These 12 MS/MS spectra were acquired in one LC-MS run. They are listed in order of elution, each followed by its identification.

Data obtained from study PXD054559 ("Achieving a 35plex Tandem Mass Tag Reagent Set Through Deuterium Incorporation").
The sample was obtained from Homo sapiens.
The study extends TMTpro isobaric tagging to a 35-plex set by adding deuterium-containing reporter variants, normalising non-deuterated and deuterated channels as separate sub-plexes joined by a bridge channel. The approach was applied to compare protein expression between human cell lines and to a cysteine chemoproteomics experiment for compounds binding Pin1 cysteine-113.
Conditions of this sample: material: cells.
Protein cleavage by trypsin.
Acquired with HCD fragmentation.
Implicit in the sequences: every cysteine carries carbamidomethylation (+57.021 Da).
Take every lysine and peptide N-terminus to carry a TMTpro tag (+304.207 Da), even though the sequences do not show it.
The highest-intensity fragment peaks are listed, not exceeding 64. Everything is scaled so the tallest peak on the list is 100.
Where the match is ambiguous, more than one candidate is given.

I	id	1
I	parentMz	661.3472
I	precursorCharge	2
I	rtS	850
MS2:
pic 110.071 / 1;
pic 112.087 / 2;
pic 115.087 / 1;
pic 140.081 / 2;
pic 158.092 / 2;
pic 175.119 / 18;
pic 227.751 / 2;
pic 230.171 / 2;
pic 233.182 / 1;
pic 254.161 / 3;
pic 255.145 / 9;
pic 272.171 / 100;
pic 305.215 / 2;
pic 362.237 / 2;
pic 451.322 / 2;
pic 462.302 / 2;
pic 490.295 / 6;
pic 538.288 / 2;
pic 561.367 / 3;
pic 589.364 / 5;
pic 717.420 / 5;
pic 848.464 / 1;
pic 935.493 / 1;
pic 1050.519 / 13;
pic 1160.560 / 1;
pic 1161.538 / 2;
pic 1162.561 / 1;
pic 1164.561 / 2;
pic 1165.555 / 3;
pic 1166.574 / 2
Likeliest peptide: GQVQMSDPR (confident)
Monoisotopic mass: 1320.6781 Da
Mass error: +1.3 ppm
Backbone bonds with an ion: 8 of 8
Stretches of unproven order: none
Fragment matches: y2 at 272.171 | y1 at 175.119 | b7 at 1050.519 | y2-NH3 at 255.145 | b2 at 490.295 | b4 at 717.420 | b3 at 589.364 | y2-H2O at 254.161 | a3 at 561.367 | b1 at 362.237 | tag ion at 305.215 | a2 at 462.302 | y1-NH3 at 158.092 | imm(R-NH3) at 112.087 | b5 at 848.464 | b6 at 935.493

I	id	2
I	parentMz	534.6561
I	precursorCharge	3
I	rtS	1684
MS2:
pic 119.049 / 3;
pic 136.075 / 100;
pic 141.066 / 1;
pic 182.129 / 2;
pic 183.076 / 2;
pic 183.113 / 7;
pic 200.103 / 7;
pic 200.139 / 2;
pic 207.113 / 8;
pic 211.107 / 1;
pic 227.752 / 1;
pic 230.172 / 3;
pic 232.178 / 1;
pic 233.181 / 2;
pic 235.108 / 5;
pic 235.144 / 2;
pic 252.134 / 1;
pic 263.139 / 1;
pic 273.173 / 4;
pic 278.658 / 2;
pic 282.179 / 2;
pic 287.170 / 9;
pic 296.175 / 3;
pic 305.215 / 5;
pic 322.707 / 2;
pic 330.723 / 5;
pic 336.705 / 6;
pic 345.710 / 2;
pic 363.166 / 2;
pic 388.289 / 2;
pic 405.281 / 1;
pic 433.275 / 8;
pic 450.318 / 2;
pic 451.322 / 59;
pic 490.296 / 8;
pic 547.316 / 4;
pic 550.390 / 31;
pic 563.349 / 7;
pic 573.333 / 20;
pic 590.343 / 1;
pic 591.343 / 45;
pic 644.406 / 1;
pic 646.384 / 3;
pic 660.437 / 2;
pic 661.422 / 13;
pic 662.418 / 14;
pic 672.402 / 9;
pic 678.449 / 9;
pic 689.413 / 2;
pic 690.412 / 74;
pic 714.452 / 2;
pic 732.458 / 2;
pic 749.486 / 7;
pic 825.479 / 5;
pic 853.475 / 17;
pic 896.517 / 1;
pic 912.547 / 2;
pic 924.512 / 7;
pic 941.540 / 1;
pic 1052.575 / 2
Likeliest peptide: QGTVYAQVK (confident)
Monoisotopic mass: 1600.9434 Da
Mass error: +1.9 ppm
Backbone bonds with an ion: 8 of 8
Stretches of unproven order: none
Fragment matches: imm(Y) at 136.075 | b4 at 690.412 | y1 at 451.322 | b3 at 591.343 | y2 at 550.390 | b3-H2O at 573.333 | b5 at 853.475 | a4 at 662.418 | y3-NH3 at 661.422 | y3 at 678.449 | b4-H2O at 672.402 | b1 at 433.275 | int. YA-CO at 207.113 | b2 at 490.296 | b6 at 924.512 | int. AQ at 200.103 | y4 at 749.486 | a3 at 563.349 | int. YA at 235.108 | a5 at 825.479 | tag ion at 305.215 | y4-NH3 at 732.458 | b7 at 1052.575 | y3-H2O at 660.437 | int. YAQ at 363.166 | int. VY-CO at 235.144 | y5 at 912.547 | int. VY at 263.139 | a6 at 896.517 | a1 at 405.281

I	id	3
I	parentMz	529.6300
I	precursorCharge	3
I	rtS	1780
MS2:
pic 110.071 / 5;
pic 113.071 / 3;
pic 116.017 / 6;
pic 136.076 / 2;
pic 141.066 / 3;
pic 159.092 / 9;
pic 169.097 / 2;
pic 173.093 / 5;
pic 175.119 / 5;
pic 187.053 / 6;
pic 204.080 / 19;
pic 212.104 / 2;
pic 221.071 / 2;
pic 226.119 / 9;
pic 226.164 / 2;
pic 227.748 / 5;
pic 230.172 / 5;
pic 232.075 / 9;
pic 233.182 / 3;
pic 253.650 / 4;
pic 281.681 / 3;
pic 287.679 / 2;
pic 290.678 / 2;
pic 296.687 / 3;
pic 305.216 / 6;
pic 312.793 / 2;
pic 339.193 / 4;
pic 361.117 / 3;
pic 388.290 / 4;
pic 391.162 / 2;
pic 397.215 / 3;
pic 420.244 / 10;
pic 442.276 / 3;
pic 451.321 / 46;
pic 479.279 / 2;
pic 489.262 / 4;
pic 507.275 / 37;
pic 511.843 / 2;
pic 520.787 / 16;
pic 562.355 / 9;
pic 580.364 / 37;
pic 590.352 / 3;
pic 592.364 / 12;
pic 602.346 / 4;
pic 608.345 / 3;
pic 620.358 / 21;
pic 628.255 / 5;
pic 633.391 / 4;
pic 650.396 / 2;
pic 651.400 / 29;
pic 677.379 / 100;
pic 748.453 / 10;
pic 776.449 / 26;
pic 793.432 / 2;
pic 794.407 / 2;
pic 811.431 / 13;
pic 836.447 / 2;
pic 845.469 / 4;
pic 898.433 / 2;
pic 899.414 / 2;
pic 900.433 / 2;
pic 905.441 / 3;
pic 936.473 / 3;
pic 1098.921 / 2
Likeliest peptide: DSIGVCAEK (confident)
Monoisotopic mass: 1585.8631 Da
Mass error: +3.2 ppm
Backbone bonds with an ion: 8 of 8
Stretches of unproven order: none
Fragment matches: b4 at 677.379 | y1 at 451.321 | y2 at 580.364 | b2 at 507.275 | y3 at 651.400 | b5 at 776.449 | b3 at 620.358 | int. CA-CO at 204.080 | y4 at 811.431 | a3 at 592.364 | b1 at 420.244 | a5 at 748.453 | int. CA at 232.075 | y2-H2O at 562.355 | tag ion at 305.216 | b2-H2O at 489.262 | b3-H2O at 602.346 | y3-H2O at 633.391 | y2-H2O++ at 281.681 | y4-H2O++ at 397.215 | int. CAE at 361.117 | b6 at 936.473 | a2 at 479.279 | y4-NH3 at 794.407 | y1++ at 226.164

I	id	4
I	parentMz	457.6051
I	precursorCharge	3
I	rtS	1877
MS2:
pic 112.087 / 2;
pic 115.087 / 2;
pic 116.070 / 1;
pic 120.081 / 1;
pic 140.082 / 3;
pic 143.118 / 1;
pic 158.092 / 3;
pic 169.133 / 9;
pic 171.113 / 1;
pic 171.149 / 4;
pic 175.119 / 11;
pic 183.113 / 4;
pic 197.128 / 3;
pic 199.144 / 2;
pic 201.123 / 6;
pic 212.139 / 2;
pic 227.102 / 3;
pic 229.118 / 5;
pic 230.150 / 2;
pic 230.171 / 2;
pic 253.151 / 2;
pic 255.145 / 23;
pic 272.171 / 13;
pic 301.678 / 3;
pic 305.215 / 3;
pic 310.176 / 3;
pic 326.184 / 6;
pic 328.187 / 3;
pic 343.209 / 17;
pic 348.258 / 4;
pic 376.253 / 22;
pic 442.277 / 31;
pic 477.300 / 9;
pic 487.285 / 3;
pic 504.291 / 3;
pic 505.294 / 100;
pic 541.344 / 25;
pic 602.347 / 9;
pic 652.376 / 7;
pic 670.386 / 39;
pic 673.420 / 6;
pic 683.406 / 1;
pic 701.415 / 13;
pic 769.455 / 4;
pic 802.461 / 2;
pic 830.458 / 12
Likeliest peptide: AEPVEVVAPR (confident)
Monoisotopic mass: 1369.7890 Da
Mass error: +3.3 ppm
Backbone bonds with an ion: 9 of 9
Stretches of unproven order: none
Fragment matches: b2 at 505.294 | y6 at 670.386 | y4 at 442.277 | y5 at 541.344 | y2-NH3 at 255.145 | b1 at 376.253 | y3 at 343.209 | b4 at 701.415 | y2 at 272.171 | b5 at 830.458 | y1 at 175.119 | a2 at 477.300 | b3 at 602.347 | int. PV-CO at 169.133 | y6-H2O at 652.376 | a4 at 673.420 | int. VE-CO at 201.123 | y3-NH3 at 326.184 | int. VE at 229.118 | y7 at 769.455 | int. VV-CO at 171.149 | a1 at 348.258 | tag ion at 305.215 | int. VEV at 328.187 | int. VEV-H2O at 310.176 | b2-H2O at 487.285 | y1-NH3 at 158.092 | int. PV at 197.128 | int. EP at 227.102 | a5 at 802.461 | int. VV at 199.144 | imm(R-NH3) at 112.087 | int. VA-CO at 143.118 | b4-H2O at 683.406 | int. VA at 171.113

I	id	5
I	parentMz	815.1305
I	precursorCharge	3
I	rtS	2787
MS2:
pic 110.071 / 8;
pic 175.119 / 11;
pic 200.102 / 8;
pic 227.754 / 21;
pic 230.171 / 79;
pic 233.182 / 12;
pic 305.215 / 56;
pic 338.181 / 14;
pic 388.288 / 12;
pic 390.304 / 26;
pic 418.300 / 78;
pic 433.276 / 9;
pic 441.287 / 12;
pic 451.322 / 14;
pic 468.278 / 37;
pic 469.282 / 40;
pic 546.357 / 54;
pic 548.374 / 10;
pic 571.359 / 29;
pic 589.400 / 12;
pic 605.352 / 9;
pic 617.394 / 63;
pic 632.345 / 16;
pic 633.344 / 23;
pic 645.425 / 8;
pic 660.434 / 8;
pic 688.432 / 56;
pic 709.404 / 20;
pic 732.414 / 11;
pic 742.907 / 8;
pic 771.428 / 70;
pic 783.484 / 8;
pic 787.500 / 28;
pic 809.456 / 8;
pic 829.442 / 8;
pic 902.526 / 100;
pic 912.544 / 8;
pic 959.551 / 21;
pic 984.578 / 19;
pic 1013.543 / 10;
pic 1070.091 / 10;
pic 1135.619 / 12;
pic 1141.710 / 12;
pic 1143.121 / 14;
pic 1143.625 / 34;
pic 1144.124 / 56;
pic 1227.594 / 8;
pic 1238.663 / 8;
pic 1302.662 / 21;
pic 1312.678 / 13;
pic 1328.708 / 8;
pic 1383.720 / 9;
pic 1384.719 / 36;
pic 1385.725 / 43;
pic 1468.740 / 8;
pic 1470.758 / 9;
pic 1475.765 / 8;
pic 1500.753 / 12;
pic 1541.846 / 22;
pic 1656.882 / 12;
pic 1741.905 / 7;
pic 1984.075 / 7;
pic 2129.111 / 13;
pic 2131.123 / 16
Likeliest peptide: LQAAVDGPMDKKEE (confident)
Monoisotopic mass: 2442.3610 Da
Mass error: +3.5 ppm
Backbone bonds with an ion: 9 of 13
Stretches of unproven order: P8-D10, K12-E14
Fragment matches: b6 at 902.526 | b1 at 418.300 | y8++ at 771.428 | b3 at 617.394 | tag ion at 305.215 | b4 at 688.432 | b2 at 546.357 | y4++ at 571.359 | b5 at 787.500 | a1 at 390.304 | y12+++ at 633.344 | y8 at 1541.846 | b7 at 959.551 | b10 at 1302.662 | y3 at 709.404 | y4 at 1141.710 | y9 at 1656.882 | a3 at 589.400 | y13++ at 1013.543 | a4 at 660.434 | prec-NH3+++ at 809.456 | int. QA at 200.102

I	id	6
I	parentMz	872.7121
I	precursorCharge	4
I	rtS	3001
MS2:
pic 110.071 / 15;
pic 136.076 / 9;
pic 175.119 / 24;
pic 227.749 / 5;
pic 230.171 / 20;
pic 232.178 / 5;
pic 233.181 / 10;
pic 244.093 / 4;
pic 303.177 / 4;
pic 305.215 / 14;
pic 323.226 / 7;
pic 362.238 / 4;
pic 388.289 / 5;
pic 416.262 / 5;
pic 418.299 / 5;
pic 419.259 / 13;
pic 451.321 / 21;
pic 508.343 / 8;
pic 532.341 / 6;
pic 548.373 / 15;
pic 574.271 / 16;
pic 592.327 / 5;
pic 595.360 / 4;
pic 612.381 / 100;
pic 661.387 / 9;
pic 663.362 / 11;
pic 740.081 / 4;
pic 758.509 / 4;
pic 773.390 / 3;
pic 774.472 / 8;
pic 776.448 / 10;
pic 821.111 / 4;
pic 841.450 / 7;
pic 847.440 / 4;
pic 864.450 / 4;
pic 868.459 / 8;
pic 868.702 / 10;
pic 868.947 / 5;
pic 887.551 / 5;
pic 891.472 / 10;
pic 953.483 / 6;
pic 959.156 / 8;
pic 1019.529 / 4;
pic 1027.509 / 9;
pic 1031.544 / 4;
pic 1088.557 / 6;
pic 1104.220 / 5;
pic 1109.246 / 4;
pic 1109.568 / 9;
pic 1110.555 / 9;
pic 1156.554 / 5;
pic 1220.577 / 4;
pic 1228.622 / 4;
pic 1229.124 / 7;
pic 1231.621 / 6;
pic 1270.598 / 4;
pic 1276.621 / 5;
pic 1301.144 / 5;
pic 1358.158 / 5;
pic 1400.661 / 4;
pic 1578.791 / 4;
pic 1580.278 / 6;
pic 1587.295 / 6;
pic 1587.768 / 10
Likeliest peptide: SEAALDQEQITAAYSVEHNQLEAHPK (fairly confident)
Monoisotopic mass: 3486.7876 Da
Mass error: +9.1 ppm
Backbone bonds with an ion: 8 of 25
Stretches of unproven order: S1-A3, E8-Q9, I10-H24
Fragment matches: y1 at 451.321 | y2 at 548.373 | imm(H) at 110.071 | tag ion at 305.215 | b4 at 663.362 | b6 at 891.472 | prec-NH3++++ iso1 at 868.702 | b5 at 776.448 | imm(Y) at 136.076 | prec-NH3++++ at 868.459 | b9 at 1276.621 | b3 at 592.327 | b22-NH3++ at 1358.158 | prec-NH3++++ iso2 at 868.947 | b7 at 1019.529

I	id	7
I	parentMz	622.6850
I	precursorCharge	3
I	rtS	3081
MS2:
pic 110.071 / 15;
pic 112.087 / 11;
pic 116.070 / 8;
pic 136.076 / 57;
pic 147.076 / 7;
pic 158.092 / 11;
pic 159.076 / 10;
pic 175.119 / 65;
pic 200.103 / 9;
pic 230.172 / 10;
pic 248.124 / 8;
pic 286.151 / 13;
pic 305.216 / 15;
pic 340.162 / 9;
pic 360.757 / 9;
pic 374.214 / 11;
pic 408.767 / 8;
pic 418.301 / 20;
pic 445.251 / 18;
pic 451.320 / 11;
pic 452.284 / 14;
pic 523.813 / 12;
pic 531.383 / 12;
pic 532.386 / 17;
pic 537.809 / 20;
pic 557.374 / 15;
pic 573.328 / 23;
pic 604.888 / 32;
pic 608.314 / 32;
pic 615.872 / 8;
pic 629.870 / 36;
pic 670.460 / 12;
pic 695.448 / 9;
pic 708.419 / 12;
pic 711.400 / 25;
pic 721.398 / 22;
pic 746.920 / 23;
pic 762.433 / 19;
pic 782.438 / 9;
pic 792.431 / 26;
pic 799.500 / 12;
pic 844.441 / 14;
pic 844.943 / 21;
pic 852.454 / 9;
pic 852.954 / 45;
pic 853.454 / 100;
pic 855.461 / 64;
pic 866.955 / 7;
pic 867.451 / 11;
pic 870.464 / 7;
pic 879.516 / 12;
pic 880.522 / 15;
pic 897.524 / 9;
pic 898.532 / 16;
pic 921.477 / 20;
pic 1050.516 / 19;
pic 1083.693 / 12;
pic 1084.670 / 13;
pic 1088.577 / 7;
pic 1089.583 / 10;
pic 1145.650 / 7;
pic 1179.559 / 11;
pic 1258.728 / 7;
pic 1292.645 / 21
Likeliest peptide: LRLEEEALYAAQR (confident)
Monoisotopic mass: 1865.0332 Da
Mass error: +0.0 ppm
Backbone bonds with an ion: 12 of 12
Stretches of unproven order: none
Fragment matches: y1 at 175.119 | imm(Y) at 136.076 | b8++ at 629.870 | y5 at 608.314 | y7 at 792.431 | b9++ at 711.400 | b10++ at 746.920 | b7++ at 573.328 | y6 at 721.398 | y11 at 1292.645 | b1 at 418.301 | b6++ at 537.809 | y8 at 921.477 | y9 at 1050.516 | y4 at 445.251 | b2-NH3 at 557.374 | tag ion at 305.216 | y2-NH3 at 286.151 | b4-NH3 at 799.500 | b3-NH3 at 670.460 | y1-NH3 at 158.092 | y3 at 374.214 | imm(R-NH3) at 112.087 | y10 at 1179.559 | int. AQ at 200.103 | b11++ at 782.438 | b4++ at 408.767 | b7 at 1145.650 | b8 at 1258.728

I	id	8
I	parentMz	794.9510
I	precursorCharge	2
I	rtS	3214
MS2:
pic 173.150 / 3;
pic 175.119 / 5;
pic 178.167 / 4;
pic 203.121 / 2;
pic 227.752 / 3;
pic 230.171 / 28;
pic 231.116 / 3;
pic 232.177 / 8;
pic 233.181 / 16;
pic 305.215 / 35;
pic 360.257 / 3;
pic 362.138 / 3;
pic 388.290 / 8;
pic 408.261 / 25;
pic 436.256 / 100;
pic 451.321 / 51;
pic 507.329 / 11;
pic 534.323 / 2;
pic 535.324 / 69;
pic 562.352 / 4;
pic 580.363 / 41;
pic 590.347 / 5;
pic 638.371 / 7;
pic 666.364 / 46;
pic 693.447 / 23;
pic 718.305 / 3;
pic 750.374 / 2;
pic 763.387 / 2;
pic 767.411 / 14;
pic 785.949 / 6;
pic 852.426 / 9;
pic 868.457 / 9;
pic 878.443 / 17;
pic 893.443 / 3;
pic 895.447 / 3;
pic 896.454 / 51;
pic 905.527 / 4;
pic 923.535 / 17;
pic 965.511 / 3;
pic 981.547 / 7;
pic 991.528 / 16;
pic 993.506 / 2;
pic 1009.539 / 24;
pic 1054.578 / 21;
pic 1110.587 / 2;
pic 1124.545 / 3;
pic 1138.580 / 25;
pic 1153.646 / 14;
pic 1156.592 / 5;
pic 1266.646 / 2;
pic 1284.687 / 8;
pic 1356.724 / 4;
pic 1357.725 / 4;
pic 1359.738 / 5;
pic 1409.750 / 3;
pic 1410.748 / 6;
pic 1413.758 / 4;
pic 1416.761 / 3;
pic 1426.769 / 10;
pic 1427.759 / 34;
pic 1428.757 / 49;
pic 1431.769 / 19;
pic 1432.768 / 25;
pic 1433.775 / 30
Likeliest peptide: MVMETIEK (confident)
Monoisotopic mass: 1587.8861 Da
Mass error: +0.8 ppm
Backbone bonds with an ion: 6 of 7
Stretches of unproven order: E4-T5
Fragment matches: b1 at 436.256 | b2 at 535.324 | y1 at 451.321 | b5 at 896.454 | b3 at 666.364 | y2 at 580.363 | tag ion at 305.215 | a1 at 408.261 | b7 at 1138.580 | b6 at 1009.539 | y3 at 693.447 | y6 at 1054.578 | y5 at 923.535 | b5-H2O at 878.443 | b6-H2O at 991.528 | y7 at 1153.646 | a2 at 507.329 | a5 at 868.457 | a6 at 981.547 | a3 at 638.371 | prec-H2O++ at 785.949 | y2-H2O at 562.352 | y5-H2O at 905.527 | int. VM at 231.116 | int. MET at 362.138 | int. VM-CO at 203.121 | a7 at 1110.587

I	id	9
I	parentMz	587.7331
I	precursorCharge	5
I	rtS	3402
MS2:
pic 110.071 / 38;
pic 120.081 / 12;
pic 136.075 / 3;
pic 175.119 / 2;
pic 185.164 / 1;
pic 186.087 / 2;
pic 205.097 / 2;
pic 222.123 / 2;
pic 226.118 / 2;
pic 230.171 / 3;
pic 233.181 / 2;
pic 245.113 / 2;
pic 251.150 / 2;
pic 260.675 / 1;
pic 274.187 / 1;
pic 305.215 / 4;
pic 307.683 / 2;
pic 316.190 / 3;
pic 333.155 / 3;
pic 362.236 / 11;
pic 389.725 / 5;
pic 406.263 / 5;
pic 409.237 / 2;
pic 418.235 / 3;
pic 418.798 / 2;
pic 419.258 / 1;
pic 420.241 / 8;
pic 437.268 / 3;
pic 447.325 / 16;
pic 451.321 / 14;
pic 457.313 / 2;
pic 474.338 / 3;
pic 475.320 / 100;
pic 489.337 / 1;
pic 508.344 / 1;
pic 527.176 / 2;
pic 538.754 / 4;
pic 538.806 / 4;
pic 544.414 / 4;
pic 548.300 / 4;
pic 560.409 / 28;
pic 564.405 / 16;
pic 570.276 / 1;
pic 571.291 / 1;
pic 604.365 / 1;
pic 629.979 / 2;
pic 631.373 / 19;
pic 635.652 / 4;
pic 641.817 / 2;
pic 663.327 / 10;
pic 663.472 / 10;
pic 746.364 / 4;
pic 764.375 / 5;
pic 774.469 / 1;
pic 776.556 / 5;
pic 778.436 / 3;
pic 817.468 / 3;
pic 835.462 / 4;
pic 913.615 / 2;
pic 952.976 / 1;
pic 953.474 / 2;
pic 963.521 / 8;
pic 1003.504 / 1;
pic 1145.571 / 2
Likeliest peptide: DQDTLSQHGIHDGLTVHLVIK (confident)
Monoisotopic mass: 2933.6220 Da
Mass error: +2.4 ppm
Backbone bonds with an ion: 10 of 20
Stretches of unproven order: L5-G13, L14-V16
Fragment matches: imm(H) at 110.071 | y2 at 564.405 | y1 at 451.321 | b3 at 663.327 | y3 at 663.472 | b1 at 420.241 | b4 at 764.375 | y4 at 776.556 | b4-H2O at 746.364 | b2 at 548.300 | tag ion at 305.215 | y5 at 913.615 | b15-NH3++ at 953.474 | y5++ at 457.313 | b15-H2O++ at 952.976 | b13+++ at 570.276

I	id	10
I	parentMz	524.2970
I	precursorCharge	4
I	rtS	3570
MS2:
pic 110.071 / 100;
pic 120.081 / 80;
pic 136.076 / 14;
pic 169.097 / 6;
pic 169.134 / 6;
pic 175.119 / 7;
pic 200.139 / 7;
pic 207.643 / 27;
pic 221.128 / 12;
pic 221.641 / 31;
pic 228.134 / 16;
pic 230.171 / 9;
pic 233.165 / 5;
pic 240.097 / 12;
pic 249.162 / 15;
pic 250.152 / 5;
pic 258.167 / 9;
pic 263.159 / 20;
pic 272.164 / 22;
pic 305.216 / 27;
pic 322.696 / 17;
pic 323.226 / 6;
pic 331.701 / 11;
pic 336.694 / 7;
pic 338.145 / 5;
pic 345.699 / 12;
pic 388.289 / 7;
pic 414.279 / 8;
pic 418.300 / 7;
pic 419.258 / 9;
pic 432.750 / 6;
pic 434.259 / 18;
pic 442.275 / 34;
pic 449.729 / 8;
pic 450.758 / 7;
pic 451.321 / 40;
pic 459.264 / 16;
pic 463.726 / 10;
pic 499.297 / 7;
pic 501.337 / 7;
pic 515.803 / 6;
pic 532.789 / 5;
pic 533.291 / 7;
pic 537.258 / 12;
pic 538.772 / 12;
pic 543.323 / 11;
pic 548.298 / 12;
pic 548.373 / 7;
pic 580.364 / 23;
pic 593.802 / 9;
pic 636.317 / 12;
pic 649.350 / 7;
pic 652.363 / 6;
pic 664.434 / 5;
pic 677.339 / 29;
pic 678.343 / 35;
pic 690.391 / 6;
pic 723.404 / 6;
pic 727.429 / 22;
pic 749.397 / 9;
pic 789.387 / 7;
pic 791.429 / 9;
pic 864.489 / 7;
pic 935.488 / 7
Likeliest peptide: HTFLNIAEHFEK (confident)
Monoisotopic mass: 2093.1555 Da
Mass error: +1.6 ppm
Backbone bonds with an ion: 9 of 11
Stretches of unproven order: L4-N5, A7-E8
Fragment matches: imm(H) at 110.071 | imm(F) at 120.081 | y1 at 451.321 | b1 at 442.275 | b1++ at 221.641 | tag ion at 305.216 | y2 at 580.364 | b2++ at 272.164 | y3 at 727.429 | b2-H2O++ at 263.159 | b5++ at 459.264 | int. LN at 228.134 | b3++ at 345.699 | b2 at 543.323 | b10-NH3++ at 749.397 | a1 at 414.279 | int. LN-CO at 200.139 | b3-H2O++ at 336.694 | y4 at 864.489 | y4++ at 432.750 | b6++ at 515.803 | b3 at 690.391 | y6++ at 532.789 | int. AEH at 338.145

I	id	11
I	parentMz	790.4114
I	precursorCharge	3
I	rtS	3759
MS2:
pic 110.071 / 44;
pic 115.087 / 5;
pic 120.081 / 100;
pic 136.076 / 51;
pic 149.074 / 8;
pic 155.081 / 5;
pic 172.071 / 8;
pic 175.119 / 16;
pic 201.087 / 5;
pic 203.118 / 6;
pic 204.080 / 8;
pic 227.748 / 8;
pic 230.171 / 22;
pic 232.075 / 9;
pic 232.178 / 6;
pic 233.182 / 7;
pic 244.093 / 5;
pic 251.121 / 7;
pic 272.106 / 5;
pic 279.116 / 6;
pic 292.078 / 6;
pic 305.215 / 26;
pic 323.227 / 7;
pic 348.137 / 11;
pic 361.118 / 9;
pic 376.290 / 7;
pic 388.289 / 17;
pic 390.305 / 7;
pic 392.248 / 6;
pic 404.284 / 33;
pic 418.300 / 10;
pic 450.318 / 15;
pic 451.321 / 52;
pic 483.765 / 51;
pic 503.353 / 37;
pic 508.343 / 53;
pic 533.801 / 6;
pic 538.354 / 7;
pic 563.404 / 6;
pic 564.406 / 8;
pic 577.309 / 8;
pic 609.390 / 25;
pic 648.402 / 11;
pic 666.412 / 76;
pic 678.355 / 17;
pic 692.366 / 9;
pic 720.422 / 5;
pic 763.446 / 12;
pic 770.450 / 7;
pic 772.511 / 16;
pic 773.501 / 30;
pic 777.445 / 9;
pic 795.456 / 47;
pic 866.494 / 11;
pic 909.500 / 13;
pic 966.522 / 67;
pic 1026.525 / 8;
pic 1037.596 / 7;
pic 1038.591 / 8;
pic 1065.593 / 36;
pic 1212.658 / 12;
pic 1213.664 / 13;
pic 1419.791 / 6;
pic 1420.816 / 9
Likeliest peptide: VVYENGVFMCAEGTGK (confident)
Monoisotopic mass: 2368.2052 Da
Mass error: +3.0 ppm
Backbone bonds with an ion: 13 of 15
Stretches of unproven order: A11-G13
Fragment matches: imm(F) at 120.081 | b3 at 666.412 | b6 at 966.522 | y2 at 508.343 | y1 at 451.321 | imm(Y) at 136.076 | b4 at 795.456 | b2 at 503.353 | b7 at 1065.593 | b1 at 404.284 | tag ion at 305.215 | y3 at 609.390 | b5 at 909.500 | b8 iso1 at 1213.664 | b8 at 1212.658 | y6 at 866.494 | b3-H2O at 648.402 | int. CA at 232.075 | int. CAE at 361.118 | b4-H2O at 777.445 | int. NG at 172.071 | int. CA-CO at 204.080 | a7 iso1 at 1038.591 | y7 at 1026.525 | a7 at 1037.596 | int. FM-CO at 251.121 | a1 at 376.290 | int. MC at 292.078 | int. FM at 279.116 | int. AE at 201.087 | int. EN at 244.093

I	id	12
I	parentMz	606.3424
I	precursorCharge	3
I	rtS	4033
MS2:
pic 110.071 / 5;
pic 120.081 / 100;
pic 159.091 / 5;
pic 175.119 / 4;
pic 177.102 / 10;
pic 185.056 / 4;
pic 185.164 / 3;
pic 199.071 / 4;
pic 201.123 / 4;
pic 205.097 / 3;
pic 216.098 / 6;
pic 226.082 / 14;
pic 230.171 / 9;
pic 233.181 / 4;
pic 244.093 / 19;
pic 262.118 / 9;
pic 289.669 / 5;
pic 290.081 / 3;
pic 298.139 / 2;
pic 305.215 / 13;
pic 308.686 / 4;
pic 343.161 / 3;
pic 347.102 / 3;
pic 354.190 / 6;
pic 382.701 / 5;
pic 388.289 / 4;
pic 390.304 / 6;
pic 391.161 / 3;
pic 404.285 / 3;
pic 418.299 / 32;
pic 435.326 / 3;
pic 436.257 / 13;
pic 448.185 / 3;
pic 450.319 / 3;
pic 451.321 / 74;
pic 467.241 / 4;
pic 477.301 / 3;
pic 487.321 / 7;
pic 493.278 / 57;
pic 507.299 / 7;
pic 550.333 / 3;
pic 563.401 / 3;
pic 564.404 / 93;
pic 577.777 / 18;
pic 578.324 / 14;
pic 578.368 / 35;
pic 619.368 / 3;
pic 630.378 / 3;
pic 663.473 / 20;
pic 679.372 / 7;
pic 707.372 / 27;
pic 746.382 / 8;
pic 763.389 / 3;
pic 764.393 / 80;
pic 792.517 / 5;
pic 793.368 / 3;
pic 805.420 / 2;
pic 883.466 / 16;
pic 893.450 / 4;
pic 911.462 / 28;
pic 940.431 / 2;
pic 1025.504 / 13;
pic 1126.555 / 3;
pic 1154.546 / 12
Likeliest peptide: LCEGFNEVLK (confident)
Monoisotopic mass: 1816.0050 Da
Mass error: +0.2 ppm
Backbone bonds with an ion: 9 of 9
Stretches of unproven order: none
Fragment matches: imm(F) at 120.081 | y2 at 564.404 | b4 at 764.393 | y1 at 451.321 | b1 at 418.299 | b5 at 911.462 | b3 at 707.372 | y3 at 663.473 | int. NE at 244.093 | a5 at 883.466 | b2 at 578.324 | int. NE-H2O at 226.082 | b6 at 1025.504 | tag ion at 305.215 | b7 at 1154.546 | int. GF-CO at 177.102 | int. FN at 262.118 | b4-H2O at 746.382 | a3 at 679.372 | a1 at 390.304 | int. NE-CO at 216.098 | y4 at 792.517 | b5-H2O at 893.450 | a7 at 1126.555 | int. NEV at 343.161 | a2 at 550.333 | int. GF at 205.097 | int. FNE at 391.161 | int. CE at 290.081 | int. CEG at 347.102 | int. EGFN at 448.185